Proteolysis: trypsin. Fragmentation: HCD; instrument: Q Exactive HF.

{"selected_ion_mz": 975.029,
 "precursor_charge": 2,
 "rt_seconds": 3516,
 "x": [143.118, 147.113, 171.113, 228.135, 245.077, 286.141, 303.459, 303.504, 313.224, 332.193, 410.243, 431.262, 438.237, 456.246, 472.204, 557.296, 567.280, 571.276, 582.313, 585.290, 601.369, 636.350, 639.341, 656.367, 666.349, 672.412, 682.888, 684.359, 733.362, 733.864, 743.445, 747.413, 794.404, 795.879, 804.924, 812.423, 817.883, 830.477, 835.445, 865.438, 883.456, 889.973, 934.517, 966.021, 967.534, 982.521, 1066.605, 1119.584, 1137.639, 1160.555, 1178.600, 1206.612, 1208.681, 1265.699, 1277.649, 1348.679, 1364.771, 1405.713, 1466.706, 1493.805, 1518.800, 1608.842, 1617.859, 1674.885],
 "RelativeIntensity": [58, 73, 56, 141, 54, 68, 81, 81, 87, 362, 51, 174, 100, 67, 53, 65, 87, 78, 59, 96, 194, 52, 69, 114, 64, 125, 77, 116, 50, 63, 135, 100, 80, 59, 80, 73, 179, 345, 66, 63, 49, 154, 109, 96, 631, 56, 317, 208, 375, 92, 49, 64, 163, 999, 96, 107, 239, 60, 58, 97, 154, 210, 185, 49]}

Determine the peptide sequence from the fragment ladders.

For the precursor at m/z 975.029 in charge state 2+, the neutral mass is 1948.043 Da.

From a start of water plus a proton (19.018), the y ions read from the C-terminal end:
y1 147.113: +128.095 = K
y3 332.193: +185.080 = a mass that would fit A + N, or G + Q
y4 431.262: +99.069 = V
y6 601.369: +170.107 = a mass that would fit A + V, or G + L/I
y7 672.412: +71.043 = A
y8 743.445: +71.033 = A
y9 830.477: +87.032 = S
y10 967.534: +137.057 = H
y11 1066.605: +99.071 = V
y12 1137.639: +71.034 = A
y13 1208.681: +71.042 = A
y14 1265.699: +57.018 = G
y15 1364.771: +99.072 = V
y16 1493.805: +129.034 = E
y17 1608.842: +115.037 = D
Last y ion to whole peptide (MH+): 340.21 = a gap, left open

The b ions, taken from the N-terminus, build up from a proton (1.007):
b2 171.113: +170.106 = a mass that would fit A + V, or G + L/I
b3 228.135: +57.022 = G
b5 456.246: +228.111 = a mass that would fit D + L/I, or E + V, or M + P
b6 585.290: +129.044 = E
b7 684.359: +99.069 = V
b 812.423: +128.064 = a mass that would fit Q, or A + G
b 883.456: +71.033 = A
b 982.521: +99.065 = V
b 1119.584: +137.063 = H
b 1206.612: +87.028 = S
b 1277.649: +71.037 = A
b 1348.679: +71.030 = A
b 1405.713: +57.034 = G
b 1518.800: +113.087 = L/I
b 1617.859: +99.059 = V
b 1674.885: +57.026 = G
Gap from the last b ion to MH+ - H2O: 256.16 = a mass that would fit K + Q

b 228.135 plus y 1608.842 differs from the neutral mass plus two protons by 113.08 = L/I
b 1674.885 plus y 147.113 differs from the neutral mass plus two protons by 128.06 = Q

The steps fix <gap 170.106>GLDEVGAAVHSAAGLVGQK, where a mass stands for residues that they leave open. Mass does not tell L from I, so L stands for either.

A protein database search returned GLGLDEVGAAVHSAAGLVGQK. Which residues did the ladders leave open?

The gap of 170.106 is GL, calculated 170.106.
Total: 1948.038 Da calculated, 1948.043 Da from the precursor.

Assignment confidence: 99%
Fragment matches: 1265.70 y14, 967.53 y10, 1137.64 y12, 332.19 y3, 830.48 y9, 1066.61 y11, 1364.77 y15, 1608.84 y17, 1119.58 b12, 601.37 y6, 1617.86 b18, 431.26 y4, 1208.68 y13, 1518.80 b17, 889.97 y19 2+, 228.14 b3, 743.45 y8, 672.41 y7, 684.36 b7, 656.37 a7, 1348.68 b15, 747.41 y16 2+, 438.24 b5-H2O, 1493.81 y16, 1277.65 b14, 966.02 precursor-H2O 2+, 585.29 b6, 567.28 b6-H2O, 804.92 y17 2+, 794.40 b9-H2O, 682.89 y15 2+, 147.11 y1, 812.42 b9, 286.14 internal-GLD, 456.25 b5, 557.30 a6, 1206.61 b13, 666.35 b7-H2O, 865.44 b10-H2O, 1405.71 b16, 143.12 a2, 982.52 b11, 171.11 b2, 245.08 internal-DE, 1674.89 b19, 883.46 b10